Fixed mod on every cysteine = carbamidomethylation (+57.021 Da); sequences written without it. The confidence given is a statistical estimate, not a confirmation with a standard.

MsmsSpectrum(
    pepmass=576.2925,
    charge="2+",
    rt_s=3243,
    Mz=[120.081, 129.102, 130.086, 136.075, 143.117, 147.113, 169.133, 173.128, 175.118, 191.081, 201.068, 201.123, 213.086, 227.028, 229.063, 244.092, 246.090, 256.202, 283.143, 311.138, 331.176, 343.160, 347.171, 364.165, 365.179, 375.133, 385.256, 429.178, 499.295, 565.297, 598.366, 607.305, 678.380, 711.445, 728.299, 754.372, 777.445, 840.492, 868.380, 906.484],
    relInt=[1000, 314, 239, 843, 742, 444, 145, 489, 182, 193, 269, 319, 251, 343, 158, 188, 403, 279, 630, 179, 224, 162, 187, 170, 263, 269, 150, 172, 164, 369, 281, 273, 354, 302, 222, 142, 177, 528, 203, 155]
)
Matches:
1. MNEVISLW[Dioxidation]K	90%
Chemical formula: C51H82N12O16S; Monoisotopic mass: 1150.5692 Da; Mass error: +1.0 ppm; Share of listed intensity explained: 30%; Backbone bonds with an ion: 6 of 8; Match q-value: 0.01; Protein: Spectrin alpha chain, non-erythrocytic 1 (SPTAN1, Q13813); Species: Homo sapiens; Observed mass: 1150.570 Da
Ion assignments: y1-H2O = 129.102 | y1-NH3 = 130.086 | y1 = 147.113 | b2-NH3 = 229.063 | b2 = 246.090 | y5-NH3^2+ = 331.176 | int NEV = 343.160 | y2-H2O = 347.171 | y2 = 365.179 | b3 = 375.133 | y4 = 565.297 | y5 = 678.380 | y6 = 777.445 | y7 = 906.484

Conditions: This one is from Homo sapiens. Sample conditions: strain: HepG2-NTCP-K7; material: cell extract; time: 5 min; extract: streptavidin bead pull-down, urea elution. Peptides were produced with trypsin as the protease. The mass spectrometer used was Orbitrap Exploris 480, with HCD as the fragmentation method.